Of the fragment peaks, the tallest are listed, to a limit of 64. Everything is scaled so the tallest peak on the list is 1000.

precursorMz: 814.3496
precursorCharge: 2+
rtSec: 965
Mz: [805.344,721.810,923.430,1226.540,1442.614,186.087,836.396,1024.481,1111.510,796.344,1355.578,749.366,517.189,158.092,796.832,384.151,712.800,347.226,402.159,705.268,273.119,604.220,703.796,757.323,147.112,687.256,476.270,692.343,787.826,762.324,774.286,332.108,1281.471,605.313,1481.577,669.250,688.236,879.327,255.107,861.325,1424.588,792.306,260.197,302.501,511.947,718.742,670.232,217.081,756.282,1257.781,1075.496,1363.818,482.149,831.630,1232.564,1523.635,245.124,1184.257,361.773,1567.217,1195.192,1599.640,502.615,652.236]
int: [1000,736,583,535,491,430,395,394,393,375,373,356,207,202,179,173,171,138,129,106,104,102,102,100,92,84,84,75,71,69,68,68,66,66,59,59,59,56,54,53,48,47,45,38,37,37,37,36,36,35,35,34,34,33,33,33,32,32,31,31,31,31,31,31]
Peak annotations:
m/z 147.112: y1
m/z 158.092: a2
m/z 186.087: b2
m/z 217.081: int. SE
m/z 245.124: a3
m/z 255.107: b3-H2O
m/z 260.197: y2
m/z 273.119: b3
m/z 332.108: int. SED
m/z 347.226: y3
m/z 384.151: b4-H2O
m/z 402.159: b4
m/z 476.270: y4
m/z 517.189: b5
m/z 604.220: b6
m/z 605.313: y5
m/z 687.256: b7-H2O
m/z 688.236: b7-NH3
m/z 692.343: y6
m/z 705.268: b7
m/z 712.800: y14-H2O 2+
m/z 721.810: y14 2+
m/z 749.366: y7
m/z 757.323: y15 2+
m/z 774.286: b8-H2O
m/z 792.306: b8
m/z 805.344: parent-H2O 2+
m/z 836.396: y8
m/z 861.325: b9-H2O
m/z 879.327: b9
m/z 923.430: y9
m/z 1024.481: y10
m/z 1111.510: y11
m/z 1226.540: y12
m/z 1281.471: b13
m/z 1355.578: y13
m/z 1424.588: y14-H2O
m/z 1442.614: y14
m/z 1481.577: b15
Best hit: NASEDSTSSGSEESLK
Confidence in the match: almost certain
Next best: none found
Modifications: none
Formula: C62H102N18O33
Cleavages seen: 15 of 15

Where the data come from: Sample conditions: run type: standard. Precursors were fragmented using HCD. No biological sample was used; the peptides were synthesised.